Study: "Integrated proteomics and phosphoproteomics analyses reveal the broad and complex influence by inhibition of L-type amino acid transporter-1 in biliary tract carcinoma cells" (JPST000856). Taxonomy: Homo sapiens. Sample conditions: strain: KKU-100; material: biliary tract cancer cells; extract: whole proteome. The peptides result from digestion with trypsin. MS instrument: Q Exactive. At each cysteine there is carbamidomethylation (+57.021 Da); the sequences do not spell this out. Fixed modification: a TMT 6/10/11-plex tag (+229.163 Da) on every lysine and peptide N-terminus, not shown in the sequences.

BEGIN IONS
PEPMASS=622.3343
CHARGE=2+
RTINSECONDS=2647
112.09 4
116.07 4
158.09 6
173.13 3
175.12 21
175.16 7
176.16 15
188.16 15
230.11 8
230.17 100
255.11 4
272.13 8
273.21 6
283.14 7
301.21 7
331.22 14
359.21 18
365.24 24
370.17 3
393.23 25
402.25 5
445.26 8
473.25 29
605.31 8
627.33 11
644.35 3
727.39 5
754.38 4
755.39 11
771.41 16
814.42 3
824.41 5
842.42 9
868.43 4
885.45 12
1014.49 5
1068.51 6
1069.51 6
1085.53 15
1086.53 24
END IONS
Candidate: ENPGQSLNR (very high)
Modifications: only the fixed ones | Molecular formula: C48[13C]4H87N16[15N]O18 | Error: +1.7 ppm | Protein match: Homeobox protein cut-like 1 (CUX1, P39880) | Position in protein: 632-640 | Neutral mass: 1242.654 Da | Stretches of unproven order: P3-G4, L7-N8
Peak assignments:
m/z 230.17: intact tag
m/z 473.25: b2
m/z 175.12: y1
m/z 359.21: b1
m/z 771.41: y7
m/z 331.22: a1
m/z 885.45: y8
m/z 755.39: b5
m/z 627.33: b4
m/z 842.42: b6
m/z 272.13: y2-NH3
m/z 445.26: a2
m/z 283.14: internal PGQ
m/z 158.09: y1-NH3
m/z 727.39: a5
m/z 824.41: b6-H2O
m/z 868.43: y8-NH3
m/z 754.38: y7-NH3
m/z 112.09: imm(R-NH3)
m/z 370.17: internal PGQS
m/z 814.42: a6